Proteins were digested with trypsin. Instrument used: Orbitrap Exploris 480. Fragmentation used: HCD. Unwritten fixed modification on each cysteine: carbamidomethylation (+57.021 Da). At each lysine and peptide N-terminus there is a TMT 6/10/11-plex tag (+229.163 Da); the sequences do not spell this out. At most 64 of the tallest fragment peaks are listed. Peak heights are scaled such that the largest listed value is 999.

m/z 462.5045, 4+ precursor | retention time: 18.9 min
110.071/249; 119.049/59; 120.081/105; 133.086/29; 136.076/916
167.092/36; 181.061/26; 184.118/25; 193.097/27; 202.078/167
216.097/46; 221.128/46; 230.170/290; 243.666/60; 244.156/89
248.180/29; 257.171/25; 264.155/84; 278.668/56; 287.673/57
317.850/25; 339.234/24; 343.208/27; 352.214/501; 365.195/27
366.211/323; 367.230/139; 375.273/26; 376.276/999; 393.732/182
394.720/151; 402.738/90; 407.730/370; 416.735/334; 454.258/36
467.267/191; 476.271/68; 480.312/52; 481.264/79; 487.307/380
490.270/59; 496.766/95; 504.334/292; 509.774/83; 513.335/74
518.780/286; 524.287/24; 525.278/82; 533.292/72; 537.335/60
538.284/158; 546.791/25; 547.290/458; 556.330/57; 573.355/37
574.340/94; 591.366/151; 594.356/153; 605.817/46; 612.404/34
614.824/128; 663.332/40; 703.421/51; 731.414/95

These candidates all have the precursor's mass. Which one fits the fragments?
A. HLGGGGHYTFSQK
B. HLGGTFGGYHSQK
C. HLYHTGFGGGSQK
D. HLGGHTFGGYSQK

The answer is D, HLGGHTFGGYSQK.

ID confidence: 99%
Assigned peaks:
376.276: y1
504.334: y2
591.366: y3
367.230: b1
184.118: b1^2
480.312: b2
537.335: b3
594.356: b4
731.414: b5
366.211: b5^2
416.735: b6^2
490.270: b7^2
518.780: b8^2
547.290: b9^2
365.195: b9^3
487.307: y2-17
244.156: y2-17^2
573.355: y3-18
574.340: y3-17
287.673: y3-17^2
407.730: b6-18^2
481.264: b7-18^2
509.774: b8-18^2
538.284: b9-18^2
663.332: b11-18^2
339.234: a1
703.421: a5
216.097: internal SQ
110.071: imm. H
120.081: imm. F
136.076: imm. Y
230.170: tag ion